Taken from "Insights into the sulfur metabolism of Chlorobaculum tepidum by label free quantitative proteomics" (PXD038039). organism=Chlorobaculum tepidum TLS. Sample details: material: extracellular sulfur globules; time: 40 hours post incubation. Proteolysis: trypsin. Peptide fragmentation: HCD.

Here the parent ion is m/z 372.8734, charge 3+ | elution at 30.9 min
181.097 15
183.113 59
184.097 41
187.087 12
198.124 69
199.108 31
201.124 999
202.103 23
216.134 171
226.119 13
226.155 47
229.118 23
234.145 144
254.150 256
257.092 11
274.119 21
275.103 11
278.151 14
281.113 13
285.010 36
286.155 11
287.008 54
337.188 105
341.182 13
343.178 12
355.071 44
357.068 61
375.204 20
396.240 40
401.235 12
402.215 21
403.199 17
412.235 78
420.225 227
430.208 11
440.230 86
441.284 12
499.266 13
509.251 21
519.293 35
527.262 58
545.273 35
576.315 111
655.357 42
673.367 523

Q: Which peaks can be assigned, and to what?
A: 234.145 [y2] | 420.225 [y3] | 519.293 [y4] | 576.315 [y5] | 673.367 [y6] | 337.188 [y6(2+)] | 401.235 [y7(2+)] | 229.118 [b2] | 216.134 [y2-18] | 402.215 [y3-18] | 403.199 [y3-17] | 202.103 [y3-17(2+)] | 655.357 [y6-18] | 201.124 [a2] | 226.155 [int(KP)] | 254.150 [int(PGV)] | 274.119 [int(WS)] | 286.155 [int(VW)] | 343.178 [int(GVW)] | 430.208 [int(GVWS)] | 440.230 [int(PGVW)] | 527.262 [int(PGVWS)]

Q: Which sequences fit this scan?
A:
#1 DISKPGVWSK | 0.99

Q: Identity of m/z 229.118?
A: That peak, m/z 229.118, is b2: the first 2 residues (DI), charge 1+.